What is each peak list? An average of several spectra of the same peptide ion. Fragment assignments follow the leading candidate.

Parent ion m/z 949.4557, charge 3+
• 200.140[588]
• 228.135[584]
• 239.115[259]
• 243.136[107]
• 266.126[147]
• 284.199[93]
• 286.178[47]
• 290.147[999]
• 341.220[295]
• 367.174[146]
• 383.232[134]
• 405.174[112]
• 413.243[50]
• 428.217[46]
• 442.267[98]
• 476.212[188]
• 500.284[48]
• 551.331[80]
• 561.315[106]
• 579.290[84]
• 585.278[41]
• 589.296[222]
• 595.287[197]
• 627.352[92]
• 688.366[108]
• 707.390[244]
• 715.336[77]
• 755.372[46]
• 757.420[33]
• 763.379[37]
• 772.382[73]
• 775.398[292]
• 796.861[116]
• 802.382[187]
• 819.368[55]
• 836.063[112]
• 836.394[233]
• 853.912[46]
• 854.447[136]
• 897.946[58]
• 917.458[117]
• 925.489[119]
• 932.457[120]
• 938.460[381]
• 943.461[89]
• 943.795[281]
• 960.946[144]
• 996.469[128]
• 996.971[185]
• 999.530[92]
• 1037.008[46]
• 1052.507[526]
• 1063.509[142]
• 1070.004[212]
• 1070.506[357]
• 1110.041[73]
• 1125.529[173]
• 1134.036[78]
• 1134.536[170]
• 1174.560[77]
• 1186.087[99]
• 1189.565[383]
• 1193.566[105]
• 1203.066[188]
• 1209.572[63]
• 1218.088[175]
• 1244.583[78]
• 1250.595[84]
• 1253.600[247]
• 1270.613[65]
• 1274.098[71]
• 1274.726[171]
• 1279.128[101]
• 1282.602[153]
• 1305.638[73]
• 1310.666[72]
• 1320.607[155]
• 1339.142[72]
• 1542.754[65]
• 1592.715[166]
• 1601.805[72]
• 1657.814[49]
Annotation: 200.140 a2 | 228.135 b2 | 239.115 internal-TH | 266.126 internal-HQ | 284.199 internal-VLA | 290.147 y2 | 341.220 b3 | 367.174 internal-THQ | 405.174 y3 | 442.267 b4 | 476.212 y4 | 561.315 b5-H2O | 589.296 y5 | 595.287 y10++ | 688.366 y6 | 707.390 b6 | 755.372 b15-NH3++ | 775.398 y7 | 836.063 y23+++ | 836.394 y23+++ 13C | 853.912 y15++ | 854.447 b7 | 897.946 b17++ | 925.489 b8 | 938.460 y8 | 943.461 precursor-H2O+++ | 943.795 precursor-NH3+++ | 996.971 y19++ | 1052.507 y9 | 1070.506 y20++ | 1125.529 y21-H2O++ | 1134.536 y21++ | 1186.087 b22++ | 1189.565 y10 | 1203.066 y22++ | 1244.583 y23-H2O++ | 1253.600 y23++ | 1270.613 b24-NH3++ | 1279.128 b24++ | 1320.607 y11 | 1657.814 b16
First choice: NLITHQFAGGTIGN(deam)TMHNYSVLADDR (0.99)
Theoretical neutral mass: 2845.3453 Da; Matched intensity: 70%; Cleavages seen: 18 of 25; Source protein: Guanosine-inosine kinase (gsk, P0AEW6); Residues: 84-109; Protein's organism: Escherichia coli

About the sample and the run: Source species: Escherichia coli. How were the ions fragmented? By HCD.